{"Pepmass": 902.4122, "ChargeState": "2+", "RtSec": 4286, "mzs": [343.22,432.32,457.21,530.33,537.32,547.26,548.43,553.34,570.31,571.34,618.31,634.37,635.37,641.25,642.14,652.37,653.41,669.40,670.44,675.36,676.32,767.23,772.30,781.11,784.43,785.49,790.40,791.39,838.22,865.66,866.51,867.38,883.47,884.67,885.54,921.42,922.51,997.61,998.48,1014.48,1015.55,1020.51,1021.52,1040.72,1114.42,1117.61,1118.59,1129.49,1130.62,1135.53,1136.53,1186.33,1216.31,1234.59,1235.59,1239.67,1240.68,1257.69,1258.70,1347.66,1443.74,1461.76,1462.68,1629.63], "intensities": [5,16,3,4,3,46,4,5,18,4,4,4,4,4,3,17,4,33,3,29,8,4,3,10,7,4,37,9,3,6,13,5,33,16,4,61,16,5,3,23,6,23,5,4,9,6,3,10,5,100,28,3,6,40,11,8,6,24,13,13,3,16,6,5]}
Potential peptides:
  DQVNLVDVMDGAN[Deamidated]GAER, probability 95%
Modified residues: deamidation on N13
Monoisotopic mass: 1802.8105 Da
Error: -0.4 ppm
Bond coverage: 13 of 16
Source protein: Glucose-6-phosphate isomerase (pgi, A0A1M5WR47)
Organism: Butyrivibrio fibrisolvens
Neutral mass: 1802.810 Da
Stretches of unproven order: D1-Q2, G14-E16
Annotated peaks:
b(3): 343.22
y(4): 432.32
b(4): 457.21
y(5)-NH3: 530.33
y(5): 547.26
y(5) isotope: 548.43
b(5)-NH3: 553.34
b(5): 570.31
b(5) isotope: 571.34
y(6): 618.31
b(6)-NH3: 652.37
b(6)-NH3 isotope: 653.41
b(6): 669.40
b(6) isotope: 670.44
y(7): 675.36
y(7) isotope: 676.32
y(8)-H2O: 772.30
y(15)²⁺: 781.11
b(7): 784.43
b(7) isotope: 785.49
y(8): 790.40
y(8) isotope: 791.39
b(8)-NH3: 866.51
b(8)-NH3 isotope: 867.38
b(8): 883.47
b(8) isotope: 884.67
y(9): 921.42
y(9) isotope: 922.51
b(9)-NH3: 997.61
b(9)-NH3 isotope: 998.48
b(9): 1014.48
b(9) isotope: 1015.55
y(10): 1020.51
y(10) isotope: 1021.52
y(11)-H2O: 1117.61
y(11)-H2O isotope: 1118.59
b(10): 1129.49
b(10) isotope: 1130.62
y(11): 1135.53
y(11) isotope: 1136.53
y(12): 1234.59
y(12) isotope: 1235.59
b(12)-H2O: 1239.67
b(12): 1257.69
b(12) isotope: 1258.70
y(13): 1347.66
y(14)-H2O: 1443.74
y(14): 1461.76
y(14) isotope: 1462.68
b(16): 1629.63

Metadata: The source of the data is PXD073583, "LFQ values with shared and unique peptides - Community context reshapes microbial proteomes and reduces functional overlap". The sample: medium: YCFA medium. Proteins were proteolysed with trypsin. The fragmentation method was CID. Low-resolution MS/MS; allow 0.5 m/z on fragment masses.